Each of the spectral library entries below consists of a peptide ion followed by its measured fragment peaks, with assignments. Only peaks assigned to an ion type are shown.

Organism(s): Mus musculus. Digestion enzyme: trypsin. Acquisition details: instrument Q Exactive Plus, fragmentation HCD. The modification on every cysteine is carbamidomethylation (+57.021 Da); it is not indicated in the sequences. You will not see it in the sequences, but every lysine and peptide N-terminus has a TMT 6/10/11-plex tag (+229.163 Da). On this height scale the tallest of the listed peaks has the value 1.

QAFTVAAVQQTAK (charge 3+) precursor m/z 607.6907
<pre>
  101.071	0.17 immonium Q
  120.081	0.16 immonium F
  143.081	0.04 int AA
  143.117	0.13 int VA-CO
  171.112	0.10 int VA
  228.133	0.16 int VQ
  230.169	0.92 cleaved tag
  257.123	0.10 int QQ
  329.707	0.12 y(4)-H2O++
  330.229	0.05 a(1)+
  358.227	0.29 b(1)+
  376.274	1.00 y(1)+
  393.736	0.16 y(5)-H2O++
  429.265	0.30 b(2)+
  447.311	0.89 y(2)+
  548.360	0.70 y(3)+
  576.332	0.34 b(3)+
  649.387	0.05 a(4)+
  658.408	0.11 y(4)-H2O+
  659.365	0.44 b(4)-H2O+
  676.418	0.37 y(4)+
  677.377	0.76 b(4)+
  748.451	0.08 a(5)+
  758.437	0.14 b(5)-H2O+
  776.447	0.58 b(5)+
  786.464	0.06 y(5)-H2O+
  787.449	0.21 y(5)-NH3+
  804.474	0.21 y(5)+
  847.484	0.66 b(6)+
  918.521	0.61 b(7)+
  1017.586	0.10 b(8)+
</pre>
Certainty: confident

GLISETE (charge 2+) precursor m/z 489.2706
<pre>
  102.055	0.42 immonium E
  148.060	0.84 y(1)+
  189.087	0.02 int SE-CO
  199.071	0.08 int SE-H2O
  217.081	0.09 int SE
  230.170	0.42 cleaved tag
  231.097	0.22 y(2)-H2O+
  249.107	0.45 y(2)+
  259.196	0.02 a(1)+
  287.191	0.31 b(1)+
  372.280	0.31 a(2)+
  400.275	1.00 b(2)+
  485.365	0.16 a(3)+
  513.358	0.62 b(3)+
  572.396	0.08 a(4)+
  582.380	0.34 b(4)-H2O+
  600.391	0.51 b(4)+
  701.437	0.25 a(5)+
  711.422	0.09 b(5)-H2O+
  729.433	0.39 b(5)+
  802.485	0.04 a(6)+
  812.470	0.02 b(6)-H2O+
  830.479	0.02 b(6)+
</pre>
Certainty: confident